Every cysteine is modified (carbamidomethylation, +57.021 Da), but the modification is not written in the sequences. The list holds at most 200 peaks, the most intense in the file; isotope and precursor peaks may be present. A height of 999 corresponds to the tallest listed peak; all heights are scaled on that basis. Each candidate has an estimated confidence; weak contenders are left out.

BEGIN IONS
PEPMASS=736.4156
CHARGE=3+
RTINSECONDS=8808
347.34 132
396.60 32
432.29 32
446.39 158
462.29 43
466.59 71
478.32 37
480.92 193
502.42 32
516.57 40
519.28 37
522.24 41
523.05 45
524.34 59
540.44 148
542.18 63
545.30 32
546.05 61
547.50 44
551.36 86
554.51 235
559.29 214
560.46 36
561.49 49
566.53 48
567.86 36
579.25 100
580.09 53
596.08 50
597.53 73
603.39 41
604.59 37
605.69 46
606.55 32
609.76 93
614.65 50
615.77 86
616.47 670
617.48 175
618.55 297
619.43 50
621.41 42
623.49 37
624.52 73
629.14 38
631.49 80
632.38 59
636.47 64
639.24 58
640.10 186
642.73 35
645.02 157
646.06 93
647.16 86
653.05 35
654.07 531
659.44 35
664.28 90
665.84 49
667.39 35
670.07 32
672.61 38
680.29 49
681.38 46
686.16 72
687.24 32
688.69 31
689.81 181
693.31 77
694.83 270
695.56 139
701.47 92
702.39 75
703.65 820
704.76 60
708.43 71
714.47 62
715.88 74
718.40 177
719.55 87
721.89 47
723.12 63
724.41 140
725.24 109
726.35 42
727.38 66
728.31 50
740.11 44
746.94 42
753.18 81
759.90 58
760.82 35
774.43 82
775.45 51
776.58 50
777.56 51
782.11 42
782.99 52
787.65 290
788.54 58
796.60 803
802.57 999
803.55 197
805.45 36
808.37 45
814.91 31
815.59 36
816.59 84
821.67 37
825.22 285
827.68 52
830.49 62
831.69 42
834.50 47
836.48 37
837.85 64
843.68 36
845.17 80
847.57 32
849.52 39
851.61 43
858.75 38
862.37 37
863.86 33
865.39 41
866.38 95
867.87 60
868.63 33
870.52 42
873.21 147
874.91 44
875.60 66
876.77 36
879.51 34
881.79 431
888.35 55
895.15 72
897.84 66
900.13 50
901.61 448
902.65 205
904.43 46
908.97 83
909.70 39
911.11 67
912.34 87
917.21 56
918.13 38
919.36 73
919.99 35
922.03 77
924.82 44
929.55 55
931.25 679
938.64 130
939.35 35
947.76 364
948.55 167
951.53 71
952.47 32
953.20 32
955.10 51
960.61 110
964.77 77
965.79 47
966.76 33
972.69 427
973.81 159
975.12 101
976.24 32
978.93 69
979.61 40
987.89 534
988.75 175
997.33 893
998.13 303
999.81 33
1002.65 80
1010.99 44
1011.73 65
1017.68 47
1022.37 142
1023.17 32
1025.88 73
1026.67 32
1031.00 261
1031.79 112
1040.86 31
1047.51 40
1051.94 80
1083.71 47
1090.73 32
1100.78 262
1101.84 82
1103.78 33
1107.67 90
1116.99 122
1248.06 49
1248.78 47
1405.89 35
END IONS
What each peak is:
  347.34 y3
  446.39 y4
  616.47 y6
  802.57 y7
  901.61 y8
  972.69 y9
  1100.78 y10
  478.32 b4
  579.25 b5
  636.47 b6
  847.57 b8
  960.61 b9
  480.92 b9^2
  1107.67 b10
  554.51 b10^2
  618.55 b11^2
  654.07 b12^2
  1405.89 b13
  703.65 b13^2
  796.60 b14^2
  825.22 b15^2
  881.79 b16^2
  931.25 b17^2
  987.89 b18^2
  1031.00 b19^2
  645.02 b12-H2O^2
  787.65 b14-H2O^2
  1022.37 b19-H2O^2
  617.48 y6+i
  803.55 y7+i
  902.65 y8+i
  973.81 y9+i
  1101.84 y10+i
Ranking: {"LHQVTGPNLFQAVWGIVLSK": 0.99}
Elemental formula: C104H163N27O26 | Precursor error: -0.6 ppm | Explained intensity: 46% | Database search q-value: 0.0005 | Protein: Surfactin synthase subunit 2 (srfAB, Q04747) | Organism: Bacillus subtilis | Measured neutral mass: 2206.225 Da | Cleavage: one end was not made by the enzyme

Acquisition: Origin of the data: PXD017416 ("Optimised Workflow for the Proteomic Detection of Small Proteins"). The sample was taken from Bacillus subtilis subsp. subtilis str. 168. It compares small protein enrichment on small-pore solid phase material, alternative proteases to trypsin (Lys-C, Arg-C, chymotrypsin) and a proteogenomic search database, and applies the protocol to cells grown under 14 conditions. Sample conditions: strain: 168 trp+; material: cells; extract: trypsin digest; method: LTQ Orbitrap Elite, CID. Proteins were digested with trypsin. Spectra were acquired by CID fragmentation. Fragment m/z values are accurate only to about 0.5.